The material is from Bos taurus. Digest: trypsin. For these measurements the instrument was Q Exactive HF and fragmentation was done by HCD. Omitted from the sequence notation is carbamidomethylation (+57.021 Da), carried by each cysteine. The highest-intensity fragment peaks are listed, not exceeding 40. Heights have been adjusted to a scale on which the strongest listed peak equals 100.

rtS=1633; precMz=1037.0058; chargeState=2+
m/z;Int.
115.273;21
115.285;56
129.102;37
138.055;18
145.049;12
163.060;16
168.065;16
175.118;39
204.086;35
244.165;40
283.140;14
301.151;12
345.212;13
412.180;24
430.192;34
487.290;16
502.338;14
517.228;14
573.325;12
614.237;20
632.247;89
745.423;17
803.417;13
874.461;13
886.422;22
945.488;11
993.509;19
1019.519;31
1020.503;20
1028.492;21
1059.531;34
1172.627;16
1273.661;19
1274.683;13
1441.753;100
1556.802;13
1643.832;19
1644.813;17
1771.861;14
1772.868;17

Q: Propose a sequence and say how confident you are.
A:
- GDKESDPATINAATELDTPK 99%

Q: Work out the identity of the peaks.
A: 129.10 is y1-H2O; 244.17 is y2; 283.14 is b3-H2O; 301.15 is b3; 345.21 is y3; 412.18 is b4-H2O; 430.19 is b4; 517.23 is b5; 573.33 is y5; 614.24 is b6-H2O; 632.25 is b6; 803.42 is y7; 874.46 is y8; 945.49 is y9; 1028.49 is precursor-NH3++; 1059.53 is y10; 1172.63 is y11; 1273.66 is y12; 1441.75 is y14; 1556.80 is y15; 1643.83 is y16; 1772.87 is y17

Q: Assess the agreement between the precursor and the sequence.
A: Theoretical m/z = 1037.0028, thus error = +2.9 ppm.

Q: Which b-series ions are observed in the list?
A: b3, b4, b5 and b6.

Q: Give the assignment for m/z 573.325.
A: The ion y5 accounts for m/z 573.325: the last 5 residues (LDTPK), charge 1+.